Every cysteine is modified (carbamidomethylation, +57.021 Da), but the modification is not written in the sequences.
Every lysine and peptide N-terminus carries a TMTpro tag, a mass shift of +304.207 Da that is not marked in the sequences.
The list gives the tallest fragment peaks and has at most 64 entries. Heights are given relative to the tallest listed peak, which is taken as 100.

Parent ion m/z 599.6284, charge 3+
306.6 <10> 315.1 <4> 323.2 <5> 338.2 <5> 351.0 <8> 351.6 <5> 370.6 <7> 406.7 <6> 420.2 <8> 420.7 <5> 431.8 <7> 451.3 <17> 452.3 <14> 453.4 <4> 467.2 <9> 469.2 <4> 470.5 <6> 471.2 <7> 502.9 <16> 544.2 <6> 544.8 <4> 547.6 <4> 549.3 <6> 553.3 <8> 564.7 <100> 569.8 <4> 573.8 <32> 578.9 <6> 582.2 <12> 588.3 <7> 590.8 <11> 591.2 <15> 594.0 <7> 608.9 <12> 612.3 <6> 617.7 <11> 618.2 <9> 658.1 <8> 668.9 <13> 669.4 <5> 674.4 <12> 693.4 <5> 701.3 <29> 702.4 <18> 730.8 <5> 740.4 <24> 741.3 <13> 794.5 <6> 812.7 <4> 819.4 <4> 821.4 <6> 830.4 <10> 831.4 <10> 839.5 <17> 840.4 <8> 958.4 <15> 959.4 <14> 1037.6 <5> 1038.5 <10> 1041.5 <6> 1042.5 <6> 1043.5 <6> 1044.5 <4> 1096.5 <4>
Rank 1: FCQVQEPEHYR
Estimated confidence: 0.99
Modified residues: only the fixed ones
Matched intensity: 23%
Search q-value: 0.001
Source protein: N-carbamoylputrescine amidase / Omega amidase (Nit2-like protein) (KY5_6701, A0A291QJ17)
Residues: 51-61
Protein's organism: Streptomyces formicae
Residues whose order the peaks leave open: F1-C2, P7-H9, Y10-R11
Assigned peaks: 306.6 = b2++; 338.2 = y2; 588.3 = b7-H2O++; 612.3 = b2; 701.3 = y5; 740.4 = b3; 741.3 = b3 isotope; 821.4 = b4-H2O; 830.4 = y6; 839.5 = b4; 840.4 = b4 isotope; 958.4 = y7; 1096.5 = b6

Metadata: The sample comes from Streptomyces formicae. Recorded for this sample: material: whole-cell biomass; medium: SFM agar; time: 5 days growth. Cleavage enzyme: trypsin. Setup: Orbitrap Eclipse, CID. Fragment tolerance: 0.5 m/z.